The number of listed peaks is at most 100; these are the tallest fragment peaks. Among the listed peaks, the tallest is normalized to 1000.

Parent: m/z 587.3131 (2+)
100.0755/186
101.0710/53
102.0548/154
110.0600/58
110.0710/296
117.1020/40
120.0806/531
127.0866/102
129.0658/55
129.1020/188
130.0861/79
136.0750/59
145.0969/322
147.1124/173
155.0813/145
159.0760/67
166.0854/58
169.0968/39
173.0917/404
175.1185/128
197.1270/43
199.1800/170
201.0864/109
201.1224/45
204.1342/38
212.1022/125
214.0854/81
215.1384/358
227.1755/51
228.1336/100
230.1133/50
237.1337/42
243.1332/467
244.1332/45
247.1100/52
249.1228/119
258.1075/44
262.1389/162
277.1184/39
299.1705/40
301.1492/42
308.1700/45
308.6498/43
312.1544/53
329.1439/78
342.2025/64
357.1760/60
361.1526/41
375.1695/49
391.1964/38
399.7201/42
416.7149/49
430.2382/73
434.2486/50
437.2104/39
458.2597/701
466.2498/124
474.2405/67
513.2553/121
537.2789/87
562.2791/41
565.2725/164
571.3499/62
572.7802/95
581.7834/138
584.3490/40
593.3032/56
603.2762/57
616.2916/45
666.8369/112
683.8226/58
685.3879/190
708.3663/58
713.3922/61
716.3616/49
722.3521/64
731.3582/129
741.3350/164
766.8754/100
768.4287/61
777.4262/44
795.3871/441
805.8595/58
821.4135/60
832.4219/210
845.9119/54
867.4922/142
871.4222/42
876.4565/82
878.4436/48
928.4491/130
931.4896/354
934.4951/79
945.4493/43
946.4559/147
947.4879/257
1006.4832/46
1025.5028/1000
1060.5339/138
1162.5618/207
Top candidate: IEVM[Oxidation]NIPVDK (confidence 99%)
Calculated mass: 1172.6111 Da
Mass error: +0.5 ppm
Share of listed intensity explained: 32%
Bond coverage: 8 of 9
Neutral mass: 1172.612 Da
Order not shown by the fragments: P7-V8
Peak identities:
- immonium E, 102.0548
- y1-H2O, 129.1020
- y1-NH3, 130.0861
- y1, 147.1124
- a2, 215.1384
- b2, 243.1332
- y2, 262.1389
- int(PVD), 312.1544
- b3, 342.2025
- int(VM[Oxidation]N), 361.1526
- int(M[Oxidation]NI), 375.1695
- y7²⁺, 416.7149
- y8-CH4SO²⁺, 434.2486
- y4, 458.2597
- y8²⁺, 466.2498
- int(VM[Oxidation]NI), 474.2405
- y5, 571.3499
- b5, 603.2762
- y6, 685.3879
- b6, 716.3616
- y7-CH4SO, 768.4287
- y7, 832.4219
- y8-CH4SO, 867.4922
- y8, 931.4896
- y9, 1060.5339

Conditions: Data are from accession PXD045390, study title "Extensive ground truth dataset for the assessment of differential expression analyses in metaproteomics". Proteins were subjected to digestion with trypsin. The mass spectrometer used was Orbitrap Exploris 480, with HCD as the fragmentation method.